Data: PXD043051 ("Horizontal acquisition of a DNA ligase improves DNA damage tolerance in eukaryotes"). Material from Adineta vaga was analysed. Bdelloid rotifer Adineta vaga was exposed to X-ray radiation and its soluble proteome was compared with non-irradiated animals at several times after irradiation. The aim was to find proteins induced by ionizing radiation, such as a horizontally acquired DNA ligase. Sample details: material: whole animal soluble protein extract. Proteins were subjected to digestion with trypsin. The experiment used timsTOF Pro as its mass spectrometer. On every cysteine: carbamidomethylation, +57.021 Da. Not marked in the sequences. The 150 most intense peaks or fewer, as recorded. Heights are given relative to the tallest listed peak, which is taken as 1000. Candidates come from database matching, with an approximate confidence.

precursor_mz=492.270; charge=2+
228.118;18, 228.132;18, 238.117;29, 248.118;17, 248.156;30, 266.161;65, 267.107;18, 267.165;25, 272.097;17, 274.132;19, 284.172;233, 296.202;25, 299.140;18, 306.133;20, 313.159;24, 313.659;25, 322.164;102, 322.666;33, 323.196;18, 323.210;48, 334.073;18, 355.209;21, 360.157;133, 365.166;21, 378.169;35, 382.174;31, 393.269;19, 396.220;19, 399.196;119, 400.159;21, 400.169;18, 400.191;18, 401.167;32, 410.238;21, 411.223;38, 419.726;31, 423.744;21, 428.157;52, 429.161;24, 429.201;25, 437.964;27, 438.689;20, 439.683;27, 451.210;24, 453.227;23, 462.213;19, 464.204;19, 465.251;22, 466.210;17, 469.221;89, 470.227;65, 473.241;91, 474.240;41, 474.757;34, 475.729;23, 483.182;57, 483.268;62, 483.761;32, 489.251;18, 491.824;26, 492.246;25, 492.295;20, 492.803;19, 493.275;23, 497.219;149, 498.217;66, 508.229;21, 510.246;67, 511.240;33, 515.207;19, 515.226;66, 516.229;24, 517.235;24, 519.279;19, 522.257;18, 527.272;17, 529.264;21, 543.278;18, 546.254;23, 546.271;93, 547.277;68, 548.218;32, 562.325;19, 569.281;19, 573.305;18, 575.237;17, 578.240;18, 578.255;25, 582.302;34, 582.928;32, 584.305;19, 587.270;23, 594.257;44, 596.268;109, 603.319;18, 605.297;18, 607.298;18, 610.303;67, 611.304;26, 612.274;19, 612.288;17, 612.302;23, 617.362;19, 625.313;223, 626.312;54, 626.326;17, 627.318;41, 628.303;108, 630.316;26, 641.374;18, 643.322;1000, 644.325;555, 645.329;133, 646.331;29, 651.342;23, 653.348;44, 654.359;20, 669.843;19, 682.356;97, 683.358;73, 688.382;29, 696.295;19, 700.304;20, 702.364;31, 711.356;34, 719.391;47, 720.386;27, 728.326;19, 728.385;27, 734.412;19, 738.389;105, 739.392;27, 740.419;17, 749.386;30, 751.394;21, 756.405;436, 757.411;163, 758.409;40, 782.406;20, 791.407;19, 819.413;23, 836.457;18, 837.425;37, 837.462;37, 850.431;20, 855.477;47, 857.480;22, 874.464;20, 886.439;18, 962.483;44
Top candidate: QVLPFDHK
Assignment confidence: 99%
Molecular formula: C46H70N12O12
Monoisotopic mass: 982.5236 Da
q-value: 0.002
Measured neutral mass: 982.525 Da
Ions assigned: [(284.172, "y2"), (399.196, "y3"), (546.271, "y4"), (643.322, "y5"), (322.164, "y5^2"), (756.405, "y6"), (855.477, "y7"), (228.132, "b2"), (837.425, "b7"), (266.161, "y2-H2O"), (382.174, "y3-NH3"), (625.313, "y5-H2O"), (313.159, "y5-H2O^2"), (738.389, "y6-H2O"), (837.462, "y7-H2O"), (419.726, "y7-NH3^2"), (323.210, "b3-H2O"), (682.356, "b6-H2O"), (819.413, "b7-H2O"), (483.268, "precursor-H2O^2"), (483.761, "precursor-NH3^2"), (360.157, "internal-PFD"), (400.159, "internal-FDH"), (473.241, "internal-LPFD"), (497.219, "internal-PFDH"), (267.165, "y2-H2O isotope"), (322.666, "y5^2 isotope"), (474.240, "internal-LPFD isotope"), (498.217, "internal-PFDH isotope"), (547.277, "y4 isotope"), (626.312, "y5-H2O isotope"), (627.318, "y5-H2O 2nd isotope"), (644.325, "y5 isotope"), (645.329, "y5 2nd isotope"), (646.331, "y5 3rd isotope"), (683.358, "b6-H2O isotope"), (739.392, "y6-H2O isotope"), (757.411, "y6 isotope"), (758.409, "y6 2nd isotope")]